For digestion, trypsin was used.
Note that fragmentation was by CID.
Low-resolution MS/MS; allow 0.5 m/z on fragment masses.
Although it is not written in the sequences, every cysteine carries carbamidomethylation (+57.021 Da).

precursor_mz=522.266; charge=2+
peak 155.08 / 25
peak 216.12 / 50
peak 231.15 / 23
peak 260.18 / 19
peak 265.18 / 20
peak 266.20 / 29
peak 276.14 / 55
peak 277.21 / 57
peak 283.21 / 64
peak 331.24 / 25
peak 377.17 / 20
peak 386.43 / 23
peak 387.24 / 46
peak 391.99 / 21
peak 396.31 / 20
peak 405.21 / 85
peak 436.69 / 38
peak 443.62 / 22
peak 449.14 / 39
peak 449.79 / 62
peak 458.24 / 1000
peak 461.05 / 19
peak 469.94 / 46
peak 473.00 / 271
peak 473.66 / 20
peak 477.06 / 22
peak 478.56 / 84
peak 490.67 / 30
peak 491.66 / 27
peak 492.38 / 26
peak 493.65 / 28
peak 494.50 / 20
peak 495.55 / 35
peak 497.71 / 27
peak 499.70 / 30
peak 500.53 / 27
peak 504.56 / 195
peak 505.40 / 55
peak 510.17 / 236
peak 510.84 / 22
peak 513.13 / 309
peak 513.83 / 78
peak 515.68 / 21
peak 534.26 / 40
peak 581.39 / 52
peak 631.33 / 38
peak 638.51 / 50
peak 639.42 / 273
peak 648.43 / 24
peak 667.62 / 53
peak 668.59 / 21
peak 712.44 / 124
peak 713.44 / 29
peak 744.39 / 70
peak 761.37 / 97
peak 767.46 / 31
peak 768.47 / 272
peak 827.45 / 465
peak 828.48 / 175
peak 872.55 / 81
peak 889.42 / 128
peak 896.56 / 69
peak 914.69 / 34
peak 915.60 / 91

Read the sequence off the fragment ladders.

The precursor has m/z 522.266 and charge 2+, which gives a neutral mass of 1042.517 Da.

y series, C-terminal residue first, counted from water plus a proton (19.018):
y? 155.08: +136.06 = a gap, not read here
y? 283.21: +128.13 = K/Q
y? 396.31: +113.10 = L/I
y? 510.17: +113.86 = N
y? 639.42: +129.25 = E
y? 768.47: +129.05 = E
y? 915.60: +147.13 = F
Between the last y ion and the whole peptide (MH+): 127.92 = a gap that may be K/Q, or A + G (this step gives no order)

b ions in order from the N-terminus, measured from a proton (1.007):
b? 276.14: +275.13 = a gap that may be C(+57.02) + D, or F + K/Q, or K/Q + M(+15.99) (this step gives no order)
b? 405.21: +129.07 = E
b? 534.26: +129.05 = E
b? 648.43: +114.17 = N
b? 761.37: +112.94 = L/I
b? 889.42: +128.05 = K/Q
From the final b ion to the full peptide (MH+, water subtracted): 136.09 = a gap, not read here

Partial sequence: {127.92}FEENL(K/Q){136.06}. Mass does not tell L from I, so L stands for either.

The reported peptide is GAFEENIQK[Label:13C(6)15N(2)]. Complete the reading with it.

127.92 Da is GA, whose residues add up to 128.059.
136.06 Da is K[Label:13C(6)15N(2)], whose residues add up to 136.109.
The whole peptide comes to 1042.517 Da, against 1042.517 measured.

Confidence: 99%
Peak assignments: y1 155.08 | y2-H2O 265.18 | y2-NH3 266.20 | b3 276.14 | y2 283.21 | a4 377.17 | b4-H2O 387.24 | y3 396.31 | b4 405.21 | y7++ 458.24 | y4 510.17 | p-H2O++ 513.13 | b5 534.26 | b6-NH3 631.33 | y5 639.42 | b6 648.43 | b7-NH3 744.39 | b7 761.37 | y6 768.47 | b8-NH3 872.55 | b8 889.42 | y7 915.60